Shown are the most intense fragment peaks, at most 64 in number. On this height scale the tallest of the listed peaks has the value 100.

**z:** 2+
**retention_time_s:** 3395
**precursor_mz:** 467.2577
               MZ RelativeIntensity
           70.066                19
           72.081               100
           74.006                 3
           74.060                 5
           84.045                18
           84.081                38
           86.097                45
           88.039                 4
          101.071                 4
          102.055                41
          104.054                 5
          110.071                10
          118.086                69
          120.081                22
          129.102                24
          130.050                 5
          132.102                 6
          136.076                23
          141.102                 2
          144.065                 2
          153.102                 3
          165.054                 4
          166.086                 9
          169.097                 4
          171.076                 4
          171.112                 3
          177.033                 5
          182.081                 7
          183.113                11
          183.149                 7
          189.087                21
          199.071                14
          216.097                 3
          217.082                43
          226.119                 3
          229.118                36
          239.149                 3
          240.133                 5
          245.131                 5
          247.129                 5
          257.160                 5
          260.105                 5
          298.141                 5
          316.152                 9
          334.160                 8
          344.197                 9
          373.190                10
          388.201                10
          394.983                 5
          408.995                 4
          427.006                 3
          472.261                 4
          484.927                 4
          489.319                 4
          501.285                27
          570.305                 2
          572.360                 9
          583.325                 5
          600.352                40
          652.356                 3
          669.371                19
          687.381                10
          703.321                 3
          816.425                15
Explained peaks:
mz,ion
118.086,y1
247.129,y2
334.160,y3
257.160,b2
388.201,b3
501.285,b4
600.352,b5
687.381,b6
344.197,b6++
816.425,b7
229.118,y2-H2O
316.152,y3-H2O
239.149,b2-H2O
240.133,b2-NH3
583.325,b5-NH3
669.371,b6-H2O
572.360,a5
189.087,SE-CO internal
199.071,SE-H2O internal
217.082,SE internal
245.131,ML internal
260.105,QM internal
373.190,QML internal
472.261,QMLV internal
72.081,imm. V
84.045,imm. E-H2O
84.081,imm. K-NH3
86.097,imm. L/I
101.071,imm. Q
102.055,imm. E
104.054,imm. M
Proposed sequence: KQMLVSEV (prob. 99%)
Formula: C40H72N10O13S | Theoretical neutral mass: 932.5001 Da | Matched intensity: 74% | Bond coverage: 6 of 7 | Taxon: Homo sapiens

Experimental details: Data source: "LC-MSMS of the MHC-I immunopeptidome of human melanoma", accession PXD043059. The sample was prepared from Homo sapiens. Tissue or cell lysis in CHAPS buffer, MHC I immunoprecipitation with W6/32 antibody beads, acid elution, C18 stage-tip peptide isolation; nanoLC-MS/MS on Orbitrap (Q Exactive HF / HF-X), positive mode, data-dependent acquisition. Experimental condition: extract: MHC class I immunoprecipitated peptides. Enzyme field: none; sample not digested.